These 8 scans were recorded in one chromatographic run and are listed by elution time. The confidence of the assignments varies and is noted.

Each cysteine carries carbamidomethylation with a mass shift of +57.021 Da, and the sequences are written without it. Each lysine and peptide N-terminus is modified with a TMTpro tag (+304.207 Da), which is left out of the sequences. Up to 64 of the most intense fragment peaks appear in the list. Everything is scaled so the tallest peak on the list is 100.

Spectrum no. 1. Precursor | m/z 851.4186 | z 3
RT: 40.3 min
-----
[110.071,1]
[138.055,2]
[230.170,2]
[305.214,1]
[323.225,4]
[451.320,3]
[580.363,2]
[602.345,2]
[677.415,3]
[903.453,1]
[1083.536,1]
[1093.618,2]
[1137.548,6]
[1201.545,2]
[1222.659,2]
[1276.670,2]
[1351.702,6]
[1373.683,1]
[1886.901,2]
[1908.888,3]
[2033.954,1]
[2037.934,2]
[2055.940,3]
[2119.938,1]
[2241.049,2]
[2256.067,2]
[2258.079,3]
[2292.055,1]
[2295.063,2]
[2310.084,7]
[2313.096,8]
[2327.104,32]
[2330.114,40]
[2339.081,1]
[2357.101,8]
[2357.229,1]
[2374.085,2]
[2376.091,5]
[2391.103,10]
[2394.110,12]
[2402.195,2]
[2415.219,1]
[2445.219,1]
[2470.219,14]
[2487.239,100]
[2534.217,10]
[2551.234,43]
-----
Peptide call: EAINQGM[Oxidation]DEELERDEK with a sodium ion in place of a proton (+21.982 Da) (unlocalised), 0.40
Observed mass: 2551.234 Da
Identified fragments: 305.214 whole tag | 451.320 y1 | 580.363 y2 | 1093.618 y6 | 1137.548 b8-CH4SO | 1201.545 b8 | 1222.659 y7 | 1351.702 y8 | 1908.888 b14-CH4SO | 2037.934 b15-CH4SO

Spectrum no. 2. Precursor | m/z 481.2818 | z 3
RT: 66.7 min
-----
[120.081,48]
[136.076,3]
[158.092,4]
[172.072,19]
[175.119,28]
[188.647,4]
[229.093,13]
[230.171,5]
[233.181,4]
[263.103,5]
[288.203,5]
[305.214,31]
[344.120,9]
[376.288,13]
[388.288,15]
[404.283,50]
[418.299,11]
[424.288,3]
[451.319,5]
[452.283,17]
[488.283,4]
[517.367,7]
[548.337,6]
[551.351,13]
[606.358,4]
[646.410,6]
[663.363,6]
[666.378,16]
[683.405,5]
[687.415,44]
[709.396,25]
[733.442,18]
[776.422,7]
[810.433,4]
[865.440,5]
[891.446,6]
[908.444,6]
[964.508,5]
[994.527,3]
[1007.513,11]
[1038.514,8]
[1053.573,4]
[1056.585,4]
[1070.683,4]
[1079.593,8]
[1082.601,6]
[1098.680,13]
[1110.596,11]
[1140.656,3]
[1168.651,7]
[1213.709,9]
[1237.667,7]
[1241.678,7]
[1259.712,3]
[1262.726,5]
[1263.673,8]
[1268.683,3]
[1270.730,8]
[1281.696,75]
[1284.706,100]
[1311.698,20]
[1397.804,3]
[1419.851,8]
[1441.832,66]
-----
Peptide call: LVTDIQTAVR with a sodium ion in place of a proton (+21.982 Da) (unlocalised), 0.40
Observed mass: 1440.824 Da
Identified fragments: 158.092 y1-NH3 | 175.119 y1 | 305.214 whole tag | 418.299 b1 | 517.367 b2 | 687.415 y6 | 908.444 y8-NH3 | 1007.513 y9-NH3 | 1140.656 a8 | 1168.651 b8 | 1441.832 parent

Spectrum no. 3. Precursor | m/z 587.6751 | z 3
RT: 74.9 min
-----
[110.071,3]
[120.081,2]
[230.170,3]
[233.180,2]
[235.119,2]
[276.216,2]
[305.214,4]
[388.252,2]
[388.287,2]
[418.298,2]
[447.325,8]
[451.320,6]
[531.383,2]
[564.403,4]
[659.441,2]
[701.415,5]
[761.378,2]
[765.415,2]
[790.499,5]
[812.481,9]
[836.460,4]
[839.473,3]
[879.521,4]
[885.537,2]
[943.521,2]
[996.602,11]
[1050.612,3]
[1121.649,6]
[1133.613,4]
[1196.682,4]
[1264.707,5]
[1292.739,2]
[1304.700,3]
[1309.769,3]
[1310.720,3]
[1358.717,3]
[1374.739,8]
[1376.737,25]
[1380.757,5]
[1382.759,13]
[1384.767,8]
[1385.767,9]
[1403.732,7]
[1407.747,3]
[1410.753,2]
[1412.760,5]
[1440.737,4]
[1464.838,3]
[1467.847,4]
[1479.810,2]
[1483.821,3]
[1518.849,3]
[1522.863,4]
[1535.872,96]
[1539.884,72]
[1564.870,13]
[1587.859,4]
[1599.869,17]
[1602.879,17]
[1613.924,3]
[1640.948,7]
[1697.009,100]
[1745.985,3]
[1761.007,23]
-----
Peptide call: M[Oxidation]IAEAIPELK with a sodium ion in place of a proton (+21.982 Da) (unlocalised), 0.40
Observed mass: 1760.003 Da
Identified fragments: 305.214 whole tag | 451.320 y1 | 564.403 y2 | 701.415 b4-CH4SO | 765.415 b4 | 812.481 y4 | 885.537 b6-CH4SO | 996.602 y6 | 1133.613 b8-CH4SO | 1196.682 y8 | 1292.739 y9-NH3 | 1309.769 y9 | 1761.007 parent

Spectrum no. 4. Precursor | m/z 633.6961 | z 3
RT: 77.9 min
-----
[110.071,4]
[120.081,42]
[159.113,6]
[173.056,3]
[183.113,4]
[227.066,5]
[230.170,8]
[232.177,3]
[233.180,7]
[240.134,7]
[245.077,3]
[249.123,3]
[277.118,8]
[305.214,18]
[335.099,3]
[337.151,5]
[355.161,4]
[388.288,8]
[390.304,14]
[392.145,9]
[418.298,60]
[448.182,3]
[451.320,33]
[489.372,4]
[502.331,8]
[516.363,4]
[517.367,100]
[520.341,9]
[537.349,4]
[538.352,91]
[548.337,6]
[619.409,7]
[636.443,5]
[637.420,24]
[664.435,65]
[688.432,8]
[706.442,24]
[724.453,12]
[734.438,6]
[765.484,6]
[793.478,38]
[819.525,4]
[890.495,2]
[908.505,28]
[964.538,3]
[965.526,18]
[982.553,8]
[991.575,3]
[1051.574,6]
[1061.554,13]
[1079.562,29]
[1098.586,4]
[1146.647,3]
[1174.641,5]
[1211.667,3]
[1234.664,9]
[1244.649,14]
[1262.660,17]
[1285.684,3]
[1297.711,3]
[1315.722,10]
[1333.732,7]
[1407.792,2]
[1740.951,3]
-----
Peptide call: IVFEDGN[Ammonia-loss]ISVSK, 0.65
Observed mass: 1898.066 Da
Identified fragments: 120.081 immonium F | 173.056 int DG | 227.066 int ED-H2O | 245.077 int ED | 249.123 int FE-CO | 277.118 int FE | 305.214 whole tag | 355.161 int GN[Ammonia-loss]IS | 390.304 a1 | 392.145 int FED | 418.298 b1 | 451.320 y1 | 489.372 a2 | 517.367 b2 | 520.341 y2-H2O | 538.352 y2 | 619.409 y3-H2O | 636.443 a3 | 637.420 y3 | 664.435 b3 | 706.442 y4-H2O | 724.453 y4 | 765.484 a4 | 793.478 b4 | 819.525 y5-H2O | 890.495 b5-H2O | 908.505 b5 | 965.526 b6 | 991.575 y7 | 1234.664 a9 | 1244.649 b9-H2O | 1262.660 b9

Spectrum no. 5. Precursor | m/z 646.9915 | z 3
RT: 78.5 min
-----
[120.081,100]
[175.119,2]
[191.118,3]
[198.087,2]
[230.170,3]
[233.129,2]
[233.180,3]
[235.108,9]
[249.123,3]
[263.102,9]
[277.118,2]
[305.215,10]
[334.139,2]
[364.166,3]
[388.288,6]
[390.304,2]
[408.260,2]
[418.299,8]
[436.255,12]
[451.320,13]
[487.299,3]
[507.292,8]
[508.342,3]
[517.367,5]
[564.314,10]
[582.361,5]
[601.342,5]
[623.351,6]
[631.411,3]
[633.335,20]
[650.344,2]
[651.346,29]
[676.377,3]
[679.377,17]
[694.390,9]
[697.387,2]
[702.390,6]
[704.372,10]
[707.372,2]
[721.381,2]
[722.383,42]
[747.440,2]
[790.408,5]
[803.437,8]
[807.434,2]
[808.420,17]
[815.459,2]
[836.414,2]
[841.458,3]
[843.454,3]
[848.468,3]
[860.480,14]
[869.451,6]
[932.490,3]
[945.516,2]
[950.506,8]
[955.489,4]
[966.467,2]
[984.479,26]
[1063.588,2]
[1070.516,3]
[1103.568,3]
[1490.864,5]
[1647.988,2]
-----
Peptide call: MAGSAFDFEN[Ammonia-loss]MK, 0.75
Observed mass: 1937.953 Da
Identified fragments: 120.081 immonium F | 235.108 int FD-CO | 249.123 int FE-CO | 263.102 int FD | 277.118 int FE | 305.215 whole tag | 334.139 int AFD | 408.260 a1 | 436.255 b1 | 451.320 y1 | 507.292 b2 | 564.314 b3 | 582.361 y2 | 623.351 a4 | 633.335 b4-H2O | 651.346 b4 | 679.377 y3 | 694.390 a5 | 704.372 b5-H2O | 722.383 b5 | 790.408 y4-H2O | 808.420 y4 | 841.458 a6 | 869.451 b6 | 955.489 y5 | 966.467 b7-H2O | 984.479 b7 | 1070.516 y6

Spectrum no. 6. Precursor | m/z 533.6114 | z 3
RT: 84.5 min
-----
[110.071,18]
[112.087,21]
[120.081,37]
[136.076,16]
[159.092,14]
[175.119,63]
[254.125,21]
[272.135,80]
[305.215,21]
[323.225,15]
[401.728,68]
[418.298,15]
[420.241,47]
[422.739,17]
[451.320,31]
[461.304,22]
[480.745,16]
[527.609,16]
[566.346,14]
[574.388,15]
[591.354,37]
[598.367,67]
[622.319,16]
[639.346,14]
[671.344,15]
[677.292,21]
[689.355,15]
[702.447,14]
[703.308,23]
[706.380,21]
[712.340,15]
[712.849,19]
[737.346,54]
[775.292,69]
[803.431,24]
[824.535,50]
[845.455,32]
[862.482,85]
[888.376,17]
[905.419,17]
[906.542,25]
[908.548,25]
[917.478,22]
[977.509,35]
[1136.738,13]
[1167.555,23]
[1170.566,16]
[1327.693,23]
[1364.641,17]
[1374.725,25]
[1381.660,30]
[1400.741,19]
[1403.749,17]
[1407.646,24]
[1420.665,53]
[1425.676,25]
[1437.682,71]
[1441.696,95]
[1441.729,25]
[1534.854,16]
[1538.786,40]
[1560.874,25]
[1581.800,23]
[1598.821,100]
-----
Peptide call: GMEDLIPLVNR plus a calcium ion in place of two protons (+37.947 Da), site not determined, 0.90
Protein match: Dynamin-1 (Dnm1, P21575)
Observed mass: 1597.812 Da
Identified fragments: 112.087 immonium R-NH3 | 175.119 y1 | 272.135 y2-NH3 | 305.215 whole tag | 480.745 y8-NH3++ | 527.609 parent-H2O+++ | 598.367 y5 | 622.319 b3 | 775.292 b4 | 824.535 y7 | 888.376 b5 | 977.509 y8 | 1598.821 parent

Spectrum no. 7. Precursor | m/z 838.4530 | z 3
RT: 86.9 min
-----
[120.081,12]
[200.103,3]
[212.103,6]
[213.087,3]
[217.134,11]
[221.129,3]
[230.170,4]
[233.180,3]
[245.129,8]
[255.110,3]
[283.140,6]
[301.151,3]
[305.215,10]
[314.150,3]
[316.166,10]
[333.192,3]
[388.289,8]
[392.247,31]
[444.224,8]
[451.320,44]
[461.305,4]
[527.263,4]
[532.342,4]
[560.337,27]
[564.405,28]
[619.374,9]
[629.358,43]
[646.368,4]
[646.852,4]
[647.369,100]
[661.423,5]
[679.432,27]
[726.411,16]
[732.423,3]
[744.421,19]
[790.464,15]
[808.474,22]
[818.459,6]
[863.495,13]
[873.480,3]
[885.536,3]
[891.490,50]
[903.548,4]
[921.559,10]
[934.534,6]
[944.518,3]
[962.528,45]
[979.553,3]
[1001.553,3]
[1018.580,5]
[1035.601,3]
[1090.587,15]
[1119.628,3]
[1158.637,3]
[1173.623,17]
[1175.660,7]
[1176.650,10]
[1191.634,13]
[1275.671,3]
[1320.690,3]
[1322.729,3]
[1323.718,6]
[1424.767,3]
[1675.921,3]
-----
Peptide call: SPASPFAQTFGT[Dehydrated]NLEDIK, 0.85
Mods: dehydration on T12
Theoretical neutral mass: 2512.3459 Da
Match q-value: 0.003
Protein match: Microtubule-associated protein 2 (Map2, P15146)
Observed mass: 2512.337 Da
Identified fragments: 120.081 immonium F | 200.103 int AQ | 217.134 int PF-CO | 245.129 int PF | 255.110 int GT[Dehydrated]N | 283.140 int AQT-H2O | 301.151 int AQT | 305.215 whole tag | 316.166 int PFA | 392.247 b1 | 444.224 int PFAQ | 451.320 y1 | 461.305 a2 | 532.342 a3 | 560.337 b3 | 564.405 y2 | 619.374 a4 | 629.358 b4-H2O | 647.369 b4 | 661.423 y3-H2O | 679.432 y3 | 726.411 b5-H2O | 744.421 b5 | 790.464 y4-H2O | 808.474 y4 | 863.495 a6 | 873.480 b6-H2O | 891.490 b6 | 903.548 y5-H2O | 921.559 y5 | 934.534 a7 | 944.518 b7-H2O | 962.528 b7 | 1018.580 y6-NH3 | 1035.601 y6 | 1090.587 b8 | 1158.637 y8-NH3 | 1173.623 b9-H2O | 1175.660 y8 | 1191.634 b9 | 1320.690 b10-H2O | 1322.729 y9

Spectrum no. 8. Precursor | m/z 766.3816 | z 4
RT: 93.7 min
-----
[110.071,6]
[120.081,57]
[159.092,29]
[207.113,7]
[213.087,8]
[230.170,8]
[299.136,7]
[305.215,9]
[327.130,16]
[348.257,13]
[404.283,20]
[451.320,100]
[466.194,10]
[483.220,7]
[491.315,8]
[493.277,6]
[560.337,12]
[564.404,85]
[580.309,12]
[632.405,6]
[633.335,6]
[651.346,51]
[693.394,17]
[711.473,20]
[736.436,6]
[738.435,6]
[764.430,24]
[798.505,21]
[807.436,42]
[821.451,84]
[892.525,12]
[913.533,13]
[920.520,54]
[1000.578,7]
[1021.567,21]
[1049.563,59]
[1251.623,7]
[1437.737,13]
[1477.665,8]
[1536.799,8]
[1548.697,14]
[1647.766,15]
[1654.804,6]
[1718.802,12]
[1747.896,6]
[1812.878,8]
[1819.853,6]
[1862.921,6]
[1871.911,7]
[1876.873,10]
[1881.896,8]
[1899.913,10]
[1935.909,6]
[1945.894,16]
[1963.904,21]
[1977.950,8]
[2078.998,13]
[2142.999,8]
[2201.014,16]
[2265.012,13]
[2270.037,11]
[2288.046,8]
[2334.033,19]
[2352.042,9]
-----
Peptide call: VSCLGVTDDGM[Oxidation]AVATGSWDSFLK, carrying a sodium ion in place of a proton (+21.982 Da) at an undetermined site, 0.90
Observed mass: 3061.497 Da
Identified fragments: 120.081 immonium F | 159.092 immonium W | 305.215 whole tag | 404.283 b1 | 451.320 y1 | 491.315 b2 | 564.404 y2 | 633.335 b3-H2O | 651.346 b3 | 711.473 y3 | 736.436 a4 | 764.430 b4 | 798.505 y4 | 821.451 b5 | 892.525 a6 | 913.533 y5 | 920.520 b6 | 1021.567 b7 | 1477.665 b11 | 1548.697 b12 | 1647.766 b13 | 1654.804 b14-CH4SO | 1718.802 b14 | 1812.878 b16-CH4SO | 1819.853 b15 | 1862.921 y15-CH4SO | 1876.873 b16 | 1899.913 b17-CH4SO | 1935.909 a17 | 1945.894 b17-H2O | 1963.904 b17 | 1977.950 y16-CH4SO | 2078.998 y17-CH4SO | 2142.999 y17 | 2201.014 b19-CH4SO | 2265.012 b19 | 2288.046 b20-CH4SO | 2334.033 b20-H2O | 2352.042 b20

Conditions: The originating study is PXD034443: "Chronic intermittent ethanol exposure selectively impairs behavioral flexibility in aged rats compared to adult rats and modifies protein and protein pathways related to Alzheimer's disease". The sample was taken from Rattus norvegicus. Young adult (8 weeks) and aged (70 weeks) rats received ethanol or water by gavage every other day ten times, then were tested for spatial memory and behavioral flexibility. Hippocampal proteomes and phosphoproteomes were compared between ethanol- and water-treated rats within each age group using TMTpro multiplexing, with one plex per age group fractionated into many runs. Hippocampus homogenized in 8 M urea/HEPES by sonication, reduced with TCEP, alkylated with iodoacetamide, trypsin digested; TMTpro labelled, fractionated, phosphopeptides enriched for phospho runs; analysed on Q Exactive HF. Sample details: material: hippocampus; time: aged (70 weeks old at start); tmt mix: ethanol gavage and water gavage rats; fraction: 6. Digested with trypsin. The spectra were recorded on Q Exactive HF.